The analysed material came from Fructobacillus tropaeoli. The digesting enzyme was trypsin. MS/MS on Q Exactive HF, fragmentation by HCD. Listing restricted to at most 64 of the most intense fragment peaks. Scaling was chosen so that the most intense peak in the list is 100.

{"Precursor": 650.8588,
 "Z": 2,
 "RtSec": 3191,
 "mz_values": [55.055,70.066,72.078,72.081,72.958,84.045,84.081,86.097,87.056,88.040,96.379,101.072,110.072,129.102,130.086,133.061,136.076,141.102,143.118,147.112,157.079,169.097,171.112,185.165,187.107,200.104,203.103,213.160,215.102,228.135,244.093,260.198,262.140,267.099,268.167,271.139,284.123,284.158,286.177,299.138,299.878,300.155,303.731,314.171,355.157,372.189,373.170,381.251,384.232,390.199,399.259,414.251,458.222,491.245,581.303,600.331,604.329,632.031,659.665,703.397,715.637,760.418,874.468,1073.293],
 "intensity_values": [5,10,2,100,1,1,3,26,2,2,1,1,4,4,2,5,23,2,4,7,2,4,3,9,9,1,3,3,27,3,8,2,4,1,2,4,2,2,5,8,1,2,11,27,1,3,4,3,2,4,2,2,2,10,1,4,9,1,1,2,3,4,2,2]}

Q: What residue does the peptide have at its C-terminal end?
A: Lysine (K).

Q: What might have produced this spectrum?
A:
1. VDVINGVLTQDK (confidence 99%)

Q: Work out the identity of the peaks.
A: {"147.112": "y1", "262.140": "y2", "390.199": "y3", "491.245": "y4", "604.329": "y5", "703.397": "y6", "760.418": "y7", "874.468": "y8", "215.102": "b2", "314.171": "b3", "129.102": "y1-H2O", "130.086": "y1-NH3", "372.189": "y3-H2O", "373.170": "y3-NH3", "187.107": "a2", "286.177": "a3", "185.165": "internal-VI-CO", "213.160": "internal-VI", "228.135": "internal-IN", "244.093": "internal-QD", "271.139": "internal-NGV", "458.222": "internal-LTQD", "72.081": "V immonium", "84.045": "Q-NH3 immonium", "84.081": "K-NH3 immonium", "86.097": "L/I immonium", "87.056": "N immonium", "88.040": "D immonium", "101.072": "Q immonium"}

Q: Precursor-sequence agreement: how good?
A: Compared with the calculated m/z (650.8590), the error amounts to -0.3 ppm.

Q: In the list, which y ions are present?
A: y1, y2, y3, y4, y5, y6, y7 and y8.

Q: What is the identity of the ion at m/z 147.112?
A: The identity of the m/z 147.112 peak is y1: the last residue (K), charge 1+.

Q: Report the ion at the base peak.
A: The ion V immonium gives the peak at m/z 72.081; it corresponds to the immonium ion of valine.